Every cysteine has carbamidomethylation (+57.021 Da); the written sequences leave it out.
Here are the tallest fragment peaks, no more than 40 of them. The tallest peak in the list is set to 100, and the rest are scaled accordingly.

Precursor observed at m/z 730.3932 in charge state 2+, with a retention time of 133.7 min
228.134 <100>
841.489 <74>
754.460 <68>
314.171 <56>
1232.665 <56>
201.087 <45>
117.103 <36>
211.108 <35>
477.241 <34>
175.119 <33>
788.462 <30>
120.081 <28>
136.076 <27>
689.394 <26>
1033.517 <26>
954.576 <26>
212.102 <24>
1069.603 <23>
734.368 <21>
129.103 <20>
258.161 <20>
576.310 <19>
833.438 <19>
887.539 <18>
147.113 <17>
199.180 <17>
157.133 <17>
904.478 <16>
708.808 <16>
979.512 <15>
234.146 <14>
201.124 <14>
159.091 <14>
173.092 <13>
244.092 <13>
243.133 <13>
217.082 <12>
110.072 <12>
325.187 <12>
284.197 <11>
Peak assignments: 175.119 (y1+ +R); 477.241 (y5+); 576.310 (y6+ +V); 689.394 (y7+ +L); 788.462 (y8+ +V); 217.082 (b2+ +TD)
Call: TDINEVVLVGGSTR [0.99]
Modifications: none
Molecular formula: C61H106N18O23
Matched intensity: 14%
Bond coverage: 6 of 13
Neutral mass: 1458.772 Da

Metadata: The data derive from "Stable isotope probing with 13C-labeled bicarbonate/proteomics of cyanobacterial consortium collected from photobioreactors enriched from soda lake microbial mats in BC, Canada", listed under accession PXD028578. Cell pellets lysed in SDT buffer with bead beating and heating; FASP tryptic digestion; nanoLC on 50 cm PepMap C18 column, 260 min gradient, Q Exactive Plus Orbitrap; 13C/12C of peptides by Calis-p. Sample details: organism: cyanobacterial consortium (Candidatus Phormidium alkaliphilum with heterotrophic bacteria); material: cell pellet; treatment: 13C-bicarbonate (2% 13C); setting: stirred photobioreactor, 16:8 h light:dark. Enzyme: trypsin. Spectra were acquired by HCD fragmentation.